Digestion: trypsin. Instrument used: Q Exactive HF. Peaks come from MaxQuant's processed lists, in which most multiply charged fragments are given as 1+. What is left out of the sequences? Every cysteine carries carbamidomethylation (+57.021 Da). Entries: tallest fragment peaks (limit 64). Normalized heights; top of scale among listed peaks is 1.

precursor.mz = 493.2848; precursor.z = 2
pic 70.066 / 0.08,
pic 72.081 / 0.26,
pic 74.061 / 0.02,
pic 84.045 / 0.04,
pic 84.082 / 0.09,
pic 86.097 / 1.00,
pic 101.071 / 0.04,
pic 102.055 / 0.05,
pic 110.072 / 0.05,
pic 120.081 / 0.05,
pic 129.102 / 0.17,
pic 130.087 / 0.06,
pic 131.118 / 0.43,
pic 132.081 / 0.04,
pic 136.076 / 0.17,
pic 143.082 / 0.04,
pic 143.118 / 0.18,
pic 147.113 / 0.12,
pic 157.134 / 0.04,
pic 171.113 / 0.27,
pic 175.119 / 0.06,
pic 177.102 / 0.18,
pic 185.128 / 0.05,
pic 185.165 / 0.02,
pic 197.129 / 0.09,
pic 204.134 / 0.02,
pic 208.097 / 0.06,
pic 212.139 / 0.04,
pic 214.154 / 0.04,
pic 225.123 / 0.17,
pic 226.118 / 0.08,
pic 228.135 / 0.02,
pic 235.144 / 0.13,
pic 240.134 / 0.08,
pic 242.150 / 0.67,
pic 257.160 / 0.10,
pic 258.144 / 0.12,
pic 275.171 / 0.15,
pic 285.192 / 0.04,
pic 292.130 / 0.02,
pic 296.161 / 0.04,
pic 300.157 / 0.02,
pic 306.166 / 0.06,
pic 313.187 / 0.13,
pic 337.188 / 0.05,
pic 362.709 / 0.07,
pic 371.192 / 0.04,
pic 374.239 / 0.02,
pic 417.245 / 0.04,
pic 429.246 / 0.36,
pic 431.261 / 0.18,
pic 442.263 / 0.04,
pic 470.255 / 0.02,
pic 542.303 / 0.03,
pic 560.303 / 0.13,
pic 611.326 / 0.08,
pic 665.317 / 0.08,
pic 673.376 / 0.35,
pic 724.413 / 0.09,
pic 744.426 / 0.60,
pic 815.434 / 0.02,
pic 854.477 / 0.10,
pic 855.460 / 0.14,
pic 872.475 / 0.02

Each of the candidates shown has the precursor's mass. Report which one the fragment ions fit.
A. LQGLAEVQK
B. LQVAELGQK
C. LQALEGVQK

(C)

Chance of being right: 90%
What each peak is: 72.081 (immonium V), 84.045 (immonium E-H2O), 84.082 (immonium K-NH3), 86.097 (immonium L/I), 101.071 (immonium Q), 102.055 (immonium E), 129.102 (y1-H2O), 130.087 (y1-NH3), 147.113 (y1), 157.134 (int(AL-CO)), 185.128 (int(AL)), 214.154 (a2), 225.123 (b2-NH3), 228.135 (int(VQ)), 242.150 (b2), 257.160 (y2-H2O), 258.144 (y2-NH3), 275.171 (y2), 285.192 (a3), 296.161 (b3-NH3), 300.157 (int(LEG)), 313.187 (b3), 371.192 (int(ALEG)), 374.239 (y3), 431.261 (y4), 560.303 (y5), 744.426 (y7), 854.477 (y8-H2O), 855.460 (y8-NH3), 872.475 (y8)